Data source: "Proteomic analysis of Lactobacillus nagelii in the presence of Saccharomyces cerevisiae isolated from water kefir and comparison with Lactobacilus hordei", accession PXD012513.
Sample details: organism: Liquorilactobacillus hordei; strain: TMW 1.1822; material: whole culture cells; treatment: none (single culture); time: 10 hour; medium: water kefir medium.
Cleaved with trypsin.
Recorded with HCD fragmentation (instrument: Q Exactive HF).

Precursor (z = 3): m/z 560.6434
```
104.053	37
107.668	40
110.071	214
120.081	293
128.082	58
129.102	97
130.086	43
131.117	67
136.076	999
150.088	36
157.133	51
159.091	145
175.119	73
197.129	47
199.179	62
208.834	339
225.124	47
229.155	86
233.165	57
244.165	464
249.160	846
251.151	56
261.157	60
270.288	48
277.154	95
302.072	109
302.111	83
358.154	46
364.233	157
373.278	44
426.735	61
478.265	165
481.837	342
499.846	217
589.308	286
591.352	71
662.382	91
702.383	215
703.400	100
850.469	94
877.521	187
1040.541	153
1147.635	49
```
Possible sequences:
#1 YIILHGYGTAISFPK (prob. 0.99)
Modified residues: none | Chemical formula: C82H122N18O20 | Mass error: +0.1 ppm | Matched intensity: 63% | Bonds covered: 7 of 14 | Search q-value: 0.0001 | Protein match: Heavy metal-binding domain-containing protein (BSQ49_08030, A0A3Q8CA32) | Order not fixed by the main ion series: Y1-I2, G6-T9, S12-F13, P14-K15
Matched peaks: imm. H = 110.07 | imm. F = 120.08 | y1-18 = 129.10 | y1-17 = 130.09 | imm. Y = 136.08 | y2 = 244.17 | a2 = 249.16 | LH internal = 251.15 | b2 = 277.15 | HGY internal = 358.15 | ILH internal = 364.23 | y4 = 478.27 | y11(2+) = 589.31 | y5 = 591.35 | y6 = 662.38 | y13(2+) = 702.38 | y10 = 1040.54